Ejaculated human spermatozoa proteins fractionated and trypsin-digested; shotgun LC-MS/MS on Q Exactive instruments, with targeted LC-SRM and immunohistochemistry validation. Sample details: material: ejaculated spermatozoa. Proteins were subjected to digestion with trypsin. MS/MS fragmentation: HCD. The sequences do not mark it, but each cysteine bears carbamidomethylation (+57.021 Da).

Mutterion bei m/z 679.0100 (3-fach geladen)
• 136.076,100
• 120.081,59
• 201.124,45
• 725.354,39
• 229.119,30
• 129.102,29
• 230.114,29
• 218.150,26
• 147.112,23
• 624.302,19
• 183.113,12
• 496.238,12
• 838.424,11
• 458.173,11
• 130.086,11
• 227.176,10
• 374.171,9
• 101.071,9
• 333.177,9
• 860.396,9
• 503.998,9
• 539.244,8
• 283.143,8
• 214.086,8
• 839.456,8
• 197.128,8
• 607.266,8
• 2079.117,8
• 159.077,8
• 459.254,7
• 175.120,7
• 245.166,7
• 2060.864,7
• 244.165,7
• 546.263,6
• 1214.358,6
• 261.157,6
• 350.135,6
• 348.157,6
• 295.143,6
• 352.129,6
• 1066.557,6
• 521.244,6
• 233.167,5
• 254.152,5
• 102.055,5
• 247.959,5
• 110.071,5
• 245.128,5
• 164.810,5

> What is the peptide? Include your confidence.
EVYFM[+15.9949]GLIDILTQYDAK
ID confidence: 99%

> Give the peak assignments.
101.071 = Imm-Q, 102.055 = a1, 120.081 = Imm-F, 129.102 = y1-H2O, 130.086 = y1-NH3, 136.076 = Imm-Y, 147.112 = y1, 201.124 = a2, 218.150 = y2, 227.176 = int. LI, 229.119 = b2, 230.114 = int. TQ, 333.177 = y3, 350.135 = int. YDA, 374.171 = b3-H2O, 458.173 = int. YFM[+15.9949], 496.238 = y4, 521.244 = b4-H2O, 539.244 = b4, 607.266 = y5-NH3, 624.302 = y5, 725.354 = y6, 838.424 = y7, 1066.557 = y9

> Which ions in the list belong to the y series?
y1, y2, y3, y4, y5, y6, y7 and y9.

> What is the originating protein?
Phosphatidylinositol 5-phosphate 4-kinase type-2 gamma (PIP4K2C, Q8TBX8), residues 366 to 382.